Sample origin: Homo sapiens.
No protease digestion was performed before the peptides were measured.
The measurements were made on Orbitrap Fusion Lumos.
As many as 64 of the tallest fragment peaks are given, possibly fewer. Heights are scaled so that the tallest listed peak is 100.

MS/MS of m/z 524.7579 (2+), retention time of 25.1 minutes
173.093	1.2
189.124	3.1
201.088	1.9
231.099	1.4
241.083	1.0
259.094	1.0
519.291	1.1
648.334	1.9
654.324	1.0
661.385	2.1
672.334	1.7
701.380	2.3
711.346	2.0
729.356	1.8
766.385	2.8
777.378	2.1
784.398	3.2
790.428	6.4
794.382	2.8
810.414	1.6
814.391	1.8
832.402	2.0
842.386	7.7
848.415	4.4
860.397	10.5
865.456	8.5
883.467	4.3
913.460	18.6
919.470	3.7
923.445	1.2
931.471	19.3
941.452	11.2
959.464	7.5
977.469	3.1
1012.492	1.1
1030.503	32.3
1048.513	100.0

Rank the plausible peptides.
EEERKGMVA (almost certain)

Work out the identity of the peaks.
189.124 y2+
231.099 a2+
241.083 b2-H2O+
259.094 b2+
654.324 b5-H2O+
661.385 y6+
672.334 b5+
711.346 b6-H2O+
729.356 b6+
790.428 y7+
832.402 a7+
842.386 b7-H2O+
860.397 b7+
919.470 y8+
931.471 a8+
941.452 b8-H2O+
959.464 b8+
1048.513 precursor+
Probably co-isolated: AEAEETARTA [z=2] - b2+ 201.088, y5+ 519.291, y6+ 648.334, y7+ 777.378, y8+ 848.415